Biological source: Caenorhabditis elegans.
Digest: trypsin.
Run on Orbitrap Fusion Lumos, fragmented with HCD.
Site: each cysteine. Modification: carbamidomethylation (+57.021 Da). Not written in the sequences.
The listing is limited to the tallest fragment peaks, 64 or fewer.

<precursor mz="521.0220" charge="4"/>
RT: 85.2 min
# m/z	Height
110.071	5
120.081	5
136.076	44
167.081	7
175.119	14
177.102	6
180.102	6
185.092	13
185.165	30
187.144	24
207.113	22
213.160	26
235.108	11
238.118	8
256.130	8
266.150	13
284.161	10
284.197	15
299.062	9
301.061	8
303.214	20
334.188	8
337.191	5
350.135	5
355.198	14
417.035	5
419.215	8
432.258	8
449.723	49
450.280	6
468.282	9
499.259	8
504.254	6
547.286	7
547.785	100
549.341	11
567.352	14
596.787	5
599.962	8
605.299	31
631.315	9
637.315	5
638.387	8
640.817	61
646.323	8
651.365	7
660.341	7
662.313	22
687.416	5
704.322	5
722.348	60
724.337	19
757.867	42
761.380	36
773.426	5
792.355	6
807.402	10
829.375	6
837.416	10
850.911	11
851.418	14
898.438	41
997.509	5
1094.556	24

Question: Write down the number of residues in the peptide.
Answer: The peptide is 19 residues long.

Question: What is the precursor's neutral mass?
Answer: Mass (neutral) 2080.059 Da, computed as (m/z − 1.00728) × 4.

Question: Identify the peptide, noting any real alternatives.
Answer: VLAPSVAYADPVHVDDEKR [0.99]

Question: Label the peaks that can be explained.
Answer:
m/z 175.119: y1
m/z 303.214: y2
m/z 432.258: y3
m/z 547.286: y4
m/z 662.313: y5
m/z 761.380: y6
m/z 898.438: y7
m/z 449.723: y7++
m/z 997.509: y8
m/z 499.259: y8++
m/z 1094.556: y9
m/z 547.785: y9++
m/z 605.299: y10++
m/z 640.817: y11++
m/z 722.348: y12++
m/z 757.867: y13++
m/z 807.402: y14++
m/z 850.911: y15++
m/z 599.962: y16+++
m/z 213.160: b2
m/z 284.197: b3
m/z 468.282: b5
m/z 567.352: b6
m/z 638.387: b7
m/z 596.787: y10-NH3++
m/z 549.341: b6-H2O
m/z 185.165: a2
m/z 167.081: int PS-H2O
m/z 185.092: int PS
m/z 207.113: int AY-CO
m/z 235.108: int AY
m/z 238.118: int APS-H2O
m/z 256.130: int APS
m/z 266.150: int PSV-H2O
m/z 284.161: int PSV
m/z 334.188: int PVH
m/z 350.135: int YAD
m/z 355.198: int APSV
m/z 110.071: imm H
m/z 136.076: imm Y
m/z 851.418: y15++ isotope

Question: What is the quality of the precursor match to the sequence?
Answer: The calculated m/z comes out at 521.0220, for an error of 0.0 ppm.

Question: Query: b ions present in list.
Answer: b2, b3, b5, b6 and b7.

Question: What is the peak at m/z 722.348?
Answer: The ion at m/z 722.348 is y12++, corresponding to the last 12 residues (YADPVHVDDEKR), charge 2+.

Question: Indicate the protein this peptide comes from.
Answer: Piwi domain-containing protein (csr-1, H2KZD5), residues 563 to 581.